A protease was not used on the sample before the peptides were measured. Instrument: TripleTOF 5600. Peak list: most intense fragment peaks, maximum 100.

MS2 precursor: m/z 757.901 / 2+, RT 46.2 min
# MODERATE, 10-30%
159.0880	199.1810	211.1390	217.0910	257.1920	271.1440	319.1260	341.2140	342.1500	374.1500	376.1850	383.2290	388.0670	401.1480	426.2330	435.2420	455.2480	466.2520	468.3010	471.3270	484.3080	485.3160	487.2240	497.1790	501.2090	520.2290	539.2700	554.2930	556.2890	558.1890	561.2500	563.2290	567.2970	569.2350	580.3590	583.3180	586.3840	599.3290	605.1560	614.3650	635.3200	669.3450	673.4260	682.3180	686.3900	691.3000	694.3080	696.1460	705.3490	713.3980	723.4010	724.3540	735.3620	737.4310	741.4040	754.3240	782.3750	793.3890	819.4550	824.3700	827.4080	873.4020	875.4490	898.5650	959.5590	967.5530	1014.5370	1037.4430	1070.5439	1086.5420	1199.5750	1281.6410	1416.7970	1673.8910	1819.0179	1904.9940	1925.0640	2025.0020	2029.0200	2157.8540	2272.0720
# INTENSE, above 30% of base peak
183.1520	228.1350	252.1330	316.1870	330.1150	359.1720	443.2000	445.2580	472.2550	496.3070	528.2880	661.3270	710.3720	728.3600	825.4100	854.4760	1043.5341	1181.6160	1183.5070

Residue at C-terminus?
Serine, symbol S.

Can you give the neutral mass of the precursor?
1513.787 Da, i.e. (m/z − 1.00728) × 2.

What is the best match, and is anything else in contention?
INMLPATIICEPIS, probability 99%

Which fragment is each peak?
y3 316.1870
y6 661.3270
y8 875.4490
y10 1043.5341
b2 228.1350
b3 359.1720
b4 472.2550
b7 741.4040
b8 854.4760
b9 967.5530
b10 1070.5439
b11 1199.5750
b3-NH3 342.1500
b4-NH3 455.2480
b7-H2O 723.4010
b7-NH3 724.3540
b11-H2O 1181.6160
a7 713.3980
internal CEP 330.1150
internal LPAT 383.2290
internal ICEP 443.2000
internal PATII 496.3070

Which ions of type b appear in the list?
b2, b3, b4, b7, b8, b9, b10 and b11.

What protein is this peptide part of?
Ceramide glucosyltransferase (UGCG, Q16739), residues 281 to 294.

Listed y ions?
y3, y6, y8 and y10.

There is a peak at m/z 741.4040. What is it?
The signal at m/z 741.4040 is annotated b7: the first 7 residues (INMLPAT), charge 1+.